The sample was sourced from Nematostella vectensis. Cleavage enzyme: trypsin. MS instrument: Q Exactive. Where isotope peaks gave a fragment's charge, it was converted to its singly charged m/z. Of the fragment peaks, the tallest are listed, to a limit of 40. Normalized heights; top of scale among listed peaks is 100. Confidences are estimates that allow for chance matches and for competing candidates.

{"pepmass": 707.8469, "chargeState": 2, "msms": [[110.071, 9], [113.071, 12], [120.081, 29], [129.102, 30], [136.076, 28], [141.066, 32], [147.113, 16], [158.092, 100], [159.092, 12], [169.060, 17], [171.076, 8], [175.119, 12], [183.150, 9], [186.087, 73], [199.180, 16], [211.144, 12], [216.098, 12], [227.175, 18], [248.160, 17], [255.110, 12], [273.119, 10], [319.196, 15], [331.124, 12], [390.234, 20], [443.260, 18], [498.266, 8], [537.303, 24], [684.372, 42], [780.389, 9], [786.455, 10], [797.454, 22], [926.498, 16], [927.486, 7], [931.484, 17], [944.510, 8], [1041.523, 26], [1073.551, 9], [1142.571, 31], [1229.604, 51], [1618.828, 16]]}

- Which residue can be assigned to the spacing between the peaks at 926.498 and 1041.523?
  With a residue mass of 115.027, aspartate (D) matches the gap of 115.025.

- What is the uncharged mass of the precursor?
  Mass (neutral) 1413.679 Da, computed as (m/z − 1.00728) × 2.

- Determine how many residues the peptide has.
  13 amino acid residues.

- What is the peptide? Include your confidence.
  NASTDELFFAATK - very strong

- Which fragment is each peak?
  y1 at 147.113, y2 at 248.160, y3 at 319.196, y4 at 390.234, y5 at 537.303, y6 at 684.372, y7 at 797.454, y8 at 926.498, y9 at 1041.523, y10 at 1142.571, y11 at 1229.604, b2 at 186.087, b3 at 273.119, y1-H2O at 129.102, b2-NH3 at 169.060, b3-H2O at 255.110, a2 at 158.092, imm F at 120.081